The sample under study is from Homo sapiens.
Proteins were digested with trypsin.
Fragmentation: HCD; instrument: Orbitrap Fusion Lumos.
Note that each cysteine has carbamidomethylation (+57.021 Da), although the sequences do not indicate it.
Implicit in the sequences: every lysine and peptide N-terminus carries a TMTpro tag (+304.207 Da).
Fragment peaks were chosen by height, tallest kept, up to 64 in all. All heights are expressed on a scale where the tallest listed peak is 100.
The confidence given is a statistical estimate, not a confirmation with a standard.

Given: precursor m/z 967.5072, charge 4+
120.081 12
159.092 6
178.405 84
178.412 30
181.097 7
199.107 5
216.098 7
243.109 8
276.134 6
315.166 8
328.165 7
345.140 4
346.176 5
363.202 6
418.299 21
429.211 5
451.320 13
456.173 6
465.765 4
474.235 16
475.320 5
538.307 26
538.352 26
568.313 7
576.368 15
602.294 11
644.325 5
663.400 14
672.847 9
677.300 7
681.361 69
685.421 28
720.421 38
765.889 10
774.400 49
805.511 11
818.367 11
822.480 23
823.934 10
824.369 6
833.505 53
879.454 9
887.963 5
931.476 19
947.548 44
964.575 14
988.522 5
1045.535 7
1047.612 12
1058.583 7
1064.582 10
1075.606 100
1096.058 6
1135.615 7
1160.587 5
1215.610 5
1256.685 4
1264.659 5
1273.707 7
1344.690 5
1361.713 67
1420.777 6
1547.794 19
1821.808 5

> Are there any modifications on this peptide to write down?
No modifications to list.

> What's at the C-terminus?
Lysine, K.

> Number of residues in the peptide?
29 residues in total.

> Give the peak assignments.
y1 +K: 451.320
y2 +S: 538.352
y3 +F: 685.421
y4 +H: 822.480
y6 +NQ: 1064.582
y7 +A: 1135.615
y7++: 568.313
y8 +E: 1264.659
y9 +P: 1361.713
y9++: 681.361
y10 +W: 1547.794
y10++: 774.400
y11++ +V: 823.934
y12++ +Q: 887.963
y13++ +S: 931.476
y15++ +DL: 1045.535
y16++ +T: 1096.058
b1 +L: 418.299
b2 +G: 475.320
b3 +T: 576.368
b4 +S: 663.400
b5 +G: 720.421
b6 +L: 833.505
b7 +N: 947.548
b8 +Q: 1075.606
b10 +PT: 1273.707
b11 +F: 1420.777
y9-NH3: 1344.690
y9-NH3++: 672.847
y10-NH3++: 765.889
y12-NH3++: 879.454
y18-NH3++: 1215.610
b8-NH3: 1058.583
b10-NH3: 1256.685
a6: 805.511
a8: 1047.612
internal PT-H2O: 181.097
internal PT: 199.107
internal SQ: 216.098
internal NQ: 243.109
internal FQ: 276.134
internal SQV: 315.166
internal PTF-H2O: 328.165
internal QTD: 345.140
internal PTF: 346.176
internal QPTF: 474.235
internal PTFQQ: 602.294
internal PEANQH: 677.300
immonium F: 120.081
immonium W: 159.092

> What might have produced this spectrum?
LGTSGLNQPTFQQTDLSQVWPEANQHFSK (prob. 99%)

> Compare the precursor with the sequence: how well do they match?
From the calculated m/z, 967.5044, an error of +2.9 ppm follows.

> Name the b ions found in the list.
b1, b2, b3, b4, b5, b6, b7, b8, b10 and b11.

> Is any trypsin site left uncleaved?
No, none.

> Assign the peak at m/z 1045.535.
Identity of m/z 1045.535: y15++ - the last 15 residues (DLSQVWPEANQHFSK), charge 2+.